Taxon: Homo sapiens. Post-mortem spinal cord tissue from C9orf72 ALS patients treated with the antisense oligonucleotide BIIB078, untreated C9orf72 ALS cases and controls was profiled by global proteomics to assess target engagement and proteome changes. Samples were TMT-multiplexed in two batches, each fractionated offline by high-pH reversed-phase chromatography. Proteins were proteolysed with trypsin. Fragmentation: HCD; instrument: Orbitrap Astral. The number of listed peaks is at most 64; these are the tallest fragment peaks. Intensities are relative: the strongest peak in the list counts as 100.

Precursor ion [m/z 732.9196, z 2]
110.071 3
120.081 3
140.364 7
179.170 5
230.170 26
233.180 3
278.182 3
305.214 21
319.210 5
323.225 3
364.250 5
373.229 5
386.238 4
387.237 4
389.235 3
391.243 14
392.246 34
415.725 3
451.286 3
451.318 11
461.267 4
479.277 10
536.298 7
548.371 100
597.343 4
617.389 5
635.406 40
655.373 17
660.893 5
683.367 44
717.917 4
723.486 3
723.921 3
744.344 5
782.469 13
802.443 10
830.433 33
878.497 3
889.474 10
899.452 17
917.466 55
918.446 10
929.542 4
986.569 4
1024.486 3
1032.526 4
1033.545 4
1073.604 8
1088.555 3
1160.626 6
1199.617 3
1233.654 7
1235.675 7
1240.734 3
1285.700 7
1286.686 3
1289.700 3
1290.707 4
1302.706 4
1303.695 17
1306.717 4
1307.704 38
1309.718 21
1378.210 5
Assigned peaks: 451.318 = y1 | 548.371 = y2 | 635.406 = y3 | 782.469 = y4 | 929.542 = y5 | 986.569 = y6 | 392.246 = b1 | 479.277 = b2 | 536.298 = b3 | 683.367 = b4 | 830.433 = b5 | 917.466 = b6 | 617.389 = y3-H2O | 461.267 = b2-H2O | 899.452 = b6-H2O | 364.250 = a1 | 451.286 = a2 | 655.373 = a4 | 802.443 = a5 | 889.474 = a6 | 120.081 = imm(F) | 305.214 = tag ion
Hits:
* (tmtpro)-SSGFFSPK(tmtpro) | near certain, 99%
Chemical formula: C56[13C]14H107N11[15N]4O18
Theoretical neutral mass: 1463.8270 Da
Precursor error: -1.6 ppm
Bonds covered: 7 of 7
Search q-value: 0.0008